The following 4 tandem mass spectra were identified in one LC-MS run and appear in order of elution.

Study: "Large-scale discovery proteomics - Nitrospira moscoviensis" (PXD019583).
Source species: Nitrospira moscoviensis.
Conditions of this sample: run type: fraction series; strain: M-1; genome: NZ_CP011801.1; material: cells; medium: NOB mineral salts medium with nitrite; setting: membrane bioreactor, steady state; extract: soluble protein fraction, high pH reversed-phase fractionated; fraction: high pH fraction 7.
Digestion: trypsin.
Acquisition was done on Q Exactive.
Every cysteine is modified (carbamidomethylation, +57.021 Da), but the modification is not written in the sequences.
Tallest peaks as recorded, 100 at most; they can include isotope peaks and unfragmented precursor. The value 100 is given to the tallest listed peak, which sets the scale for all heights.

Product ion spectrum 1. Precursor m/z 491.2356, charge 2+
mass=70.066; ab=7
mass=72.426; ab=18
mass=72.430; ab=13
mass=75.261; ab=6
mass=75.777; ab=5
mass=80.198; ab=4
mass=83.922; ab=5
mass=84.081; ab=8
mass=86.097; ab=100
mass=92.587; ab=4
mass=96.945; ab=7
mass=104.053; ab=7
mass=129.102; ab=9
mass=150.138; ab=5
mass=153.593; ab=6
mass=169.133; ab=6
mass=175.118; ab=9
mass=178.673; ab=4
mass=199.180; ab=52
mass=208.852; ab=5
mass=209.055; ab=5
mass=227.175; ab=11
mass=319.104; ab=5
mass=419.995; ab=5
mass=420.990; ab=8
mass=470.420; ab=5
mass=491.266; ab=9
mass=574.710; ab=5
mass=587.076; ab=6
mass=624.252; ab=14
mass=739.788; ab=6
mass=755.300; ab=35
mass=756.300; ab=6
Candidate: LIMGCTMR
Certainty: probable
Runners-up: none found
Molecular formula: C39H72N12O11S3 | Intensity explained: 58% | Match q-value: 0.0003 | Organism: Nitrospira moscoviensis | Residues whose order the peaks leave open: G4-M7
Fragment annotation:
Imm-L/I: 86.097
a2: 199.180
y6: 755.300
y5: 624.252
b2: 227.175
y1: 175.118
Imm-M: 104.053
y6 isotope: 756.300

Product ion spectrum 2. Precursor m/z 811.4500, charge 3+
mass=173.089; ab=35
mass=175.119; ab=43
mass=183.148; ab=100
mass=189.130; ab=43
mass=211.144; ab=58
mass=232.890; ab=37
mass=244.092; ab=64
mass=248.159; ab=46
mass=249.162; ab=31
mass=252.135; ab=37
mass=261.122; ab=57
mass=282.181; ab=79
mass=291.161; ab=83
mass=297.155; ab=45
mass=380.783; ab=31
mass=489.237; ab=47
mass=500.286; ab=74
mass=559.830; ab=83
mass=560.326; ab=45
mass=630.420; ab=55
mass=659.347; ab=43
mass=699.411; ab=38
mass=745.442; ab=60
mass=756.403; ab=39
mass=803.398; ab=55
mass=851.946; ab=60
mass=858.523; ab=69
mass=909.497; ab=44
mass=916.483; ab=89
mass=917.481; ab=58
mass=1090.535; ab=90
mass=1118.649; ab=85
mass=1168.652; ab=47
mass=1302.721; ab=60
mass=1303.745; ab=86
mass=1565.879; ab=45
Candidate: GKDQVGFAIITPSPYIDLGVLTK
Certainty: probable
Runners-up: none found
Molecular formula: C113H182N26O33 | Intensity explained: 34% | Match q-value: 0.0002 | Organism: Nitrospira moscoviensis | Residues whose order the peaks leave open: G1-A8, I10-T11, P12-S13, P14-Y15, L18-L21, T22-K23
Fragment annotation:
b9: 916.483
y10: 1118.649
y10++: 559.830
y8: 858.523
y7: 745.442
y12: 1302.721
b9 isotope: 917.481
y6: 630.420
b8: 803.398
y2: 248.159
y10++ isotope: 560.326

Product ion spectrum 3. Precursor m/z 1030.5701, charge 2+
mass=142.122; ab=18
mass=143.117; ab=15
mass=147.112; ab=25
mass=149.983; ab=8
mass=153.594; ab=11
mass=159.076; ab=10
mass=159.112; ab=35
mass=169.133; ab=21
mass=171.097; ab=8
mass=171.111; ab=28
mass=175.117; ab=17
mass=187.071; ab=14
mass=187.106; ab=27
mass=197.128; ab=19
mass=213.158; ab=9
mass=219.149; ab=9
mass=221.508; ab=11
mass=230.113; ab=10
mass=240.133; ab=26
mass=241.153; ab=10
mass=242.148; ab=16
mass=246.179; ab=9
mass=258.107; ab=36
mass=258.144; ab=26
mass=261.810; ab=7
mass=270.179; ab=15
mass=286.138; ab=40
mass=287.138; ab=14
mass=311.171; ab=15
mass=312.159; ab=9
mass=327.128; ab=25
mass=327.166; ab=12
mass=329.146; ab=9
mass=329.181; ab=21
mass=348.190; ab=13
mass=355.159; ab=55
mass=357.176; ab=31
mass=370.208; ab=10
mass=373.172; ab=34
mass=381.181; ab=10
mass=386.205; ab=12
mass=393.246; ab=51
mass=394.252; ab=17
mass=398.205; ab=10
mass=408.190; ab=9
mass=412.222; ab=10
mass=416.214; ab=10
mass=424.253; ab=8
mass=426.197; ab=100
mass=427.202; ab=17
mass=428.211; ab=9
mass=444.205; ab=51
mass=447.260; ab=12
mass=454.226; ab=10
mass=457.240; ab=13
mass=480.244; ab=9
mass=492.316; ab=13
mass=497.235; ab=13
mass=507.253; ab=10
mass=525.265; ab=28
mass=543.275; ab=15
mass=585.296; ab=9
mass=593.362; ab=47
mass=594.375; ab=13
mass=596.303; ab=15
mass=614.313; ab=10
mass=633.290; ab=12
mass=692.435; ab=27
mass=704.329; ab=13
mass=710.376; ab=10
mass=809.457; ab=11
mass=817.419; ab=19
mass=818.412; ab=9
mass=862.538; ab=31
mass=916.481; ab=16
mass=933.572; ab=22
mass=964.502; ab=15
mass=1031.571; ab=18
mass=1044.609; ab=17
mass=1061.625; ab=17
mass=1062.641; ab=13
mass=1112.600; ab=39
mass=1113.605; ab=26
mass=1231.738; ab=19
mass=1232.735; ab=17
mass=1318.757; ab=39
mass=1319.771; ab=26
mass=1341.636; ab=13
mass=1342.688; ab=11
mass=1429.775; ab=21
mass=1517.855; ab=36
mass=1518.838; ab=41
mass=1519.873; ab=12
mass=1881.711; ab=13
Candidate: SVADAVAQSGLQAGLVTVFVK
Certainty: secure
Runners-up: none found
Molecular formula: C92H154N24O29 | Intensity explained: 62% | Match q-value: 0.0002 | Organism: Nitrospira moscoviensis | Residues whose order the peaks leave open: S1-V2, G10-L11, G14-L15
Fragment annotation:
b5-H2O: 426.197
b4-H2O: 355.159
y3: 393.246
b5: 444.205
y5: 593.362
int. VAD: 286.138
y13: 1318.757
y15: 1517.855
int. ADA: 258.107
a2: 159.112
b4: 373.172
int. VADA: 357.176
y8: 862.538
b6-H2O: 525.265
int. VA: 171.111
b2: 187.106
y6: 692.435
b3: 258.144
y13 isotope: 1319.771
b3-H2O: 240.133
y1: 147.112
y9: 933.572
y14-NH3: 1429.775
y12: 1231.738
y10: 1061.625
y12 isotope: 1232.735
b5-H2O isotope: 427.202
y3 isotope: 394.252
y10-NH3: 1044.609
int. LQ: 242.148
int. VA-CO: 143.117
b7-H2O: 596.303
int. GLV: 270.179
b6: 543.275
int. AD: 187.071
y4: 492.316
int. TVF: 348.190
int. VTVF: 447.260
a5: 416.214
int. AD-CO: 159.076
int. AVAQ: 370.208
b7: 614.313
y2: 246.179
int. LV: 213.158

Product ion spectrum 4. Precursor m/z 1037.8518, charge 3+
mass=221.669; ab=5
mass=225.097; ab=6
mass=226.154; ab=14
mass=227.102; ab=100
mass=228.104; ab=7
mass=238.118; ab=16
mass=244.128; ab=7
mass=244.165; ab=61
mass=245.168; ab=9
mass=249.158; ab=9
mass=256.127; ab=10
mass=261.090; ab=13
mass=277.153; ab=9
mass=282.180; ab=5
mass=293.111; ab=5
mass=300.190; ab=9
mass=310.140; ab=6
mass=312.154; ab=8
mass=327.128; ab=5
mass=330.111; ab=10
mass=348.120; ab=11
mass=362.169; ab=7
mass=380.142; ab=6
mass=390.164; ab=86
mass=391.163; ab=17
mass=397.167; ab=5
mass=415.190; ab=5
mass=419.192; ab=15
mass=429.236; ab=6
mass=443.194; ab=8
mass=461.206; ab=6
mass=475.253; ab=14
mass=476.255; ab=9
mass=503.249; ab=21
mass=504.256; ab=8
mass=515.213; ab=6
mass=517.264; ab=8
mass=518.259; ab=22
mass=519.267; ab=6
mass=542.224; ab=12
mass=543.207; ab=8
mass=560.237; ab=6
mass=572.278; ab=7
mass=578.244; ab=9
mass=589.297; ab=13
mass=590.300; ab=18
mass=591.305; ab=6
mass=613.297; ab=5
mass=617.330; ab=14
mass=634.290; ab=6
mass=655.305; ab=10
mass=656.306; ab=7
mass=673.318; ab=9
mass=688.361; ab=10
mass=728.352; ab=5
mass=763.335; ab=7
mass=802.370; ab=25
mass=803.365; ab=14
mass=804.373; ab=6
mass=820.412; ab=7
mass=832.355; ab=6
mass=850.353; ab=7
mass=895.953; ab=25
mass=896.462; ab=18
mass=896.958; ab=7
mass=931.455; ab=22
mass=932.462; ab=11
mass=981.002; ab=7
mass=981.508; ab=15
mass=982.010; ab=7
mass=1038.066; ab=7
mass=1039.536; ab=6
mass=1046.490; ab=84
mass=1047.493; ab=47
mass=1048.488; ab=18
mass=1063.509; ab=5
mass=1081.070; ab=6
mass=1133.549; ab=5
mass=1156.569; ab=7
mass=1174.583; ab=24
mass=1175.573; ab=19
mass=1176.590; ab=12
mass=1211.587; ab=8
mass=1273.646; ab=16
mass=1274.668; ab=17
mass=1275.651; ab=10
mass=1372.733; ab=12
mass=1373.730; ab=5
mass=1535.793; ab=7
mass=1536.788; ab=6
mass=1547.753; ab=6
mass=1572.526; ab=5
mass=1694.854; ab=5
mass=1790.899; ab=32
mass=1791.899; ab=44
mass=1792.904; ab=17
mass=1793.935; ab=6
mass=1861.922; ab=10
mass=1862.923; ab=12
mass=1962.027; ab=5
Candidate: STPEYIMESIVAPSAYVVKPFPDNTMPK
Certainty: secure
Runners-up: none found
Molecular formula: C142H219N31O43S2 | Intensity explained: 63% | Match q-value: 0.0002 | Organism: Nitrospira moscoviensis | Residues whose order the peaks leave open: S1-E4, I6-E8, S9-I10, P13-A15, P20-F21, P22-D23, N24-M26, P27-K28
Fragment annotation:
int. PEY: 390.164
y9: 1046.490
y2: 244.165
y9 isotope: 1047.493
y16 isotope: 1791.899
y16: 1790.899
y7: 802.370
y16++: 895.953
y10: 1174.583
int. PSAYV: 518.259
int. PEYI: 503.249
y16++ isotope: 896.462
y5: 590.300
y9 2nd isotope: 1048.488
y16 2nd isotope: 1792.904
int. APS-H2O: 238.118
y11: 1273.646
y18++ isotope: 981.508
int. PSAY: 419.192
int. PSAYVV: 617.330
y2-H2O: 226.154
y17 isotope: 1862.923
y12: 1372.733
int. MES: 348.120
int. MES-H2O: 330.111
int. APS: 256.127
y17: 1861.922
b5: 578.244
b6-H2O: 673.318
y2 isotope: 245.168
int. SIV: 300.190
int. PEYI isotope: 504.256
y18++ 2nd isotope: 982.010
y16++ 2nd isotope: 896.958
y5-H2O: 572.278
int. PEYIME: 763.335
y13: 1535.793
y18++: 981.002
y10-H2O: 1156.569
int. PEYIM: 634.290
int. IMES: 461.206
b5-H2O: 560.237
y20++: 1081.070
y13 isotope: 1536.788
int. PSAYV isotope: 519.267
y5 isotope: 591.305
int. ESIV: 429.236
int. SIV-H2O: 282.180
b4-H2O: 397.167
y12 isotope: 1373.730
int. PDN: 327.128
b4: 415.190